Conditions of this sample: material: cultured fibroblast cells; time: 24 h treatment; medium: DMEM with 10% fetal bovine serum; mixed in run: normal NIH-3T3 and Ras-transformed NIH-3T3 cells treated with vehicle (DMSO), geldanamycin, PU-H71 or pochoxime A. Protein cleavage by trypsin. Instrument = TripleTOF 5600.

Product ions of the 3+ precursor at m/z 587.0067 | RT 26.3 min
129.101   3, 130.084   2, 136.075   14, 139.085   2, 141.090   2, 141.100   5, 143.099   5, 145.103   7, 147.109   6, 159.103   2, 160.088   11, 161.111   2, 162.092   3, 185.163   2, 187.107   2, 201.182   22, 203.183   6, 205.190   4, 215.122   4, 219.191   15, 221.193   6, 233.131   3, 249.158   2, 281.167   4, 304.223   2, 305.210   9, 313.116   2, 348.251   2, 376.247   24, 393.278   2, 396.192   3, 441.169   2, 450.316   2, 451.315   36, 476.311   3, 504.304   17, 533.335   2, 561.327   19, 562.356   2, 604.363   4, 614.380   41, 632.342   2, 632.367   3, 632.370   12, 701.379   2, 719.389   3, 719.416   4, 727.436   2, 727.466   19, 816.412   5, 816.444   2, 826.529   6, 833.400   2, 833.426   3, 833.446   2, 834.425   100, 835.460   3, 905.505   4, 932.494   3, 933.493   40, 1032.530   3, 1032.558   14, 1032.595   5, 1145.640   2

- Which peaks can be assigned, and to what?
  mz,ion
451.315,y1 +K(itraq8)
614.380,y2 +Y
727.466,y3 +L
826.529,y4 +V
376.247,b1 +(itraq8)-A
504.304,b2 +Q
561.327,b3 +G
632.367,b4 +A
719.389,b5 +S
834.425,b6 +D
933.493,b7 +V
1032.558,b8 +V
1145.640,b9 +L
701.379,b5-H2O
816.412,b6-H2O
348.251,a1
476.311,a2
533.335,a3
136.075,imm. Y
305.210,tag ion

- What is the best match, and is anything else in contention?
  (itraq8)-AQGASDVVLYK(itraq8)
Confidence: high
Competing matches: nothing close